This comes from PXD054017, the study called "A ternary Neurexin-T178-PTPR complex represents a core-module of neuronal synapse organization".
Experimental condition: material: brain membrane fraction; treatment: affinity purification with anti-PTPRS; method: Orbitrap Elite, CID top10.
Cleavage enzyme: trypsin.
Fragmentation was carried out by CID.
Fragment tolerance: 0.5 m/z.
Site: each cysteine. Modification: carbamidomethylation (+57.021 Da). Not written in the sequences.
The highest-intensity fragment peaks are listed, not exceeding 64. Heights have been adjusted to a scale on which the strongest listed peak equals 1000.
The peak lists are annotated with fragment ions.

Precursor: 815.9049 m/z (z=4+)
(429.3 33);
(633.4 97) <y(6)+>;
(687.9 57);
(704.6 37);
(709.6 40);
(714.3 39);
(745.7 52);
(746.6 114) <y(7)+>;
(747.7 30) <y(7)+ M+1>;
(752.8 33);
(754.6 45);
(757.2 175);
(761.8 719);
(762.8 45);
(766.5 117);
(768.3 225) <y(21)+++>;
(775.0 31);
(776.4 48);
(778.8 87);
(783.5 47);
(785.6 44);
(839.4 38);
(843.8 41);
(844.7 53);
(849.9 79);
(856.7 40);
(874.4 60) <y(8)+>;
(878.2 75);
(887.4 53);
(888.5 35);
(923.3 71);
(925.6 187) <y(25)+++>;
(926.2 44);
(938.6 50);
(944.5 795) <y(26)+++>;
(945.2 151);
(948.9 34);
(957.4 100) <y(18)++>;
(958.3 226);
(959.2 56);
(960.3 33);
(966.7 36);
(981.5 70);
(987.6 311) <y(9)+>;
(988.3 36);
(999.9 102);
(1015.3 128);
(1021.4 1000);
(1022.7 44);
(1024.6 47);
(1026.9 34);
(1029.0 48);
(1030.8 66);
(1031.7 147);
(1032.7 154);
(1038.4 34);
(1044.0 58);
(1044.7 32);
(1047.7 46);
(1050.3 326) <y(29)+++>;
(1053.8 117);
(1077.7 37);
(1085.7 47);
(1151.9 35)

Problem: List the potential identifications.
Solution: LSTEGNLEDLKFPENM(ox)GHGSTIQLSANTLK
Probability correct: 0.99
Alternative assignments: none close